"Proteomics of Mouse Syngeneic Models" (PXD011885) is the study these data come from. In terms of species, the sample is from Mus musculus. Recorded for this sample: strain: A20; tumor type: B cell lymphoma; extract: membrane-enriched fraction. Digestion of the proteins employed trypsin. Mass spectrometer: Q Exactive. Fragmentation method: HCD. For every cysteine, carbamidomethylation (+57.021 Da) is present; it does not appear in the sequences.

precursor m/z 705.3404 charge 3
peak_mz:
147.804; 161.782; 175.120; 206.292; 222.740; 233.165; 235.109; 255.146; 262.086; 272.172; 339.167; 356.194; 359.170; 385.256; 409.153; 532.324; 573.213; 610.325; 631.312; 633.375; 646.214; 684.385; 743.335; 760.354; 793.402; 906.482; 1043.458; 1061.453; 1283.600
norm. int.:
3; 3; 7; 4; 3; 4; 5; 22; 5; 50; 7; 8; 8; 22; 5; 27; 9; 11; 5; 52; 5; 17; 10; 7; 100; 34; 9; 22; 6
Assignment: QNLFQEADDFLCTFLPR
How sure: 99%
Also possible: none close
Molecular formula: C95H140N24O29S
Precursor error: +2.6 ppm
Bonds covered: 12 of 16
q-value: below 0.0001
Source protein: Proteasome activator complex subunit 2 (Psme2, P97372)
Position in protein: 22-38
Neutral mass: 2112.999 Da
Order taken from the database: Q1-L3, F4-Q5
Interpreted peaks: 793.402 -> y6; 633.375 -> y5; 272.172 -> y2; 906.482 -> y7; 532.324 -> y4; 1061.453 -> b9; 255.146 -> y2-NH3; 385.256 -> y3; 743.335 -> b6-NH3; 1043.458 -> b9-H2O; 356.194 -> b3; 760.354 -> b6; 175.120 -> y1; 339.167 -> b3-NH3; 1283.600 -> y10; 262.086 -> int(CT); 631.312 -> b5; 409.153 -> int(CTF)